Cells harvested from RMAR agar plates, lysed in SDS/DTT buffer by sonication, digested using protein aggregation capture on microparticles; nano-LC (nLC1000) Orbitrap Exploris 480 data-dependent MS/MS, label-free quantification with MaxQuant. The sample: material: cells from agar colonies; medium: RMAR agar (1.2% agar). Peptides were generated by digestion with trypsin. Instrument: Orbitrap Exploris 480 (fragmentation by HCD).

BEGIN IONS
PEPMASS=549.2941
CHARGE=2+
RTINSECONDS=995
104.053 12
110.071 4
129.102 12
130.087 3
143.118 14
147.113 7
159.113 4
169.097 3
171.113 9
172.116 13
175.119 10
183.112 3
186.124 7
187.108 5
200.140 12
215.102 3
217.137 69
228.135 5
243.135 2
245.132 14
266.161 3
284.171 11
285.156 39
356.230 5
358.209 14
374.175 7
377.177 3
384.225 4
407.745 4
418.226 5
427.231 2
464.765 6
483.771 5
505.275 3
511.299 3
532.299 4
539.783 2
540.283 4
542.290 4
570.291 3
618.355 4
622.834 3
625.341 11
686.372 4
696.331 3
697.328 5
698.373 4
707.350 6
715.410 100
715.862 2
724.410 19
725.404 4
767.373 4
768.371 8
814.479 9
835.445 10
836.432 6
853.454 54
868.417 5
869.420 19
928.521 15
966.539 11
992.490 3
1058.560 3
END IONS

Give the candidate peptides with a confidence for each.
{"MIEVNNLHK": "99%"}

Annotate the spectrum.
147.113 y1
284.171 y2
511.299 y4
625.341 y5
724.410 y6
853.454 y7
427.231 y7^2
966.539 y8
483.771 y8^2
245.132 b2
374.175 b3
129.102 y1-18
130.087 y1-17
266.161 y2-18
835.445 y7-18
836.432 y7-17
418.226 y7-18^2
217.137 a2
540.283 precursor-18^2
104.053 imm. M
110.071 imm. H
Likely interfering peptide: GINVPLKSDR/2 at m/z 549.82, with b2 171.113, y1 175.119, b3 285.156, y3 377.177, b4 384.225, y4 505.275, y5 618.355, y6 715.410, y7 814.479, y8 928.521